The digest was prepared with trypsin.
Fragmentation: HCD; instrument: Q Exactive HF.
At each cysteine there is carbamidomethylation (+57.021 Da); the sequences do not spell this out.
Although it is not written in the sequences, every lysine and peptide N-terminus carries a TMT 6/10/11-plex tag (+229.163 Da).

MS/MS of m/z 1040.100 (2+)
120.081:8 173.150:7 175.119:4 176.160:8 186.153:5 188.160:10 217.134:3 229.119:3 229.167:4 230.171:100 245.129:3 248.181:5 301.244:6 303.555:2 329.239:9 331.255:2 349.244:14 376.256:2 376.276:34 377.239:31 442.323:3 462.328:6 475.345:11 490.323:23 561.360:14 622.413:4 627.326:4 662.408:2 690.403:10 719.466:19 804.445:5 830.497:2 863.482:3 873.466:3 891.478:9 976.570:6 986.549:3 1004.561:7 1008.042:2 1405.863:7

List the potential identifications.
FLAENSLVEQPFVK, 0.99

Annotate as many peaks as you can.
y1 (376.276) | y2 (475.345) | y3 (622.413) | y4 (719.466) | y6 (976.570) | b1 (377.239) | b2 (490.323) | b3 (561.360) | b4 (690.403) | b5 (804.445) | b6 (891.478) | b7 (1004.561) | y5-NH3 (830.497) | b6-H2O (873.466) | b7-H2O (986.549) | a1 (349.244) | a2 (462.328) | a4 (662.408) | a6 (863.482) | int(PF-CO) (217.134) | int(VE) (229.119) | int(PF) (245.129) | Imm-F (120.081) | intact tag (230.171)

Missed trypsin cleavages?
No site was missed.

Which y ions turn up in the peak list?
y1, y2, y3, y4 and y6.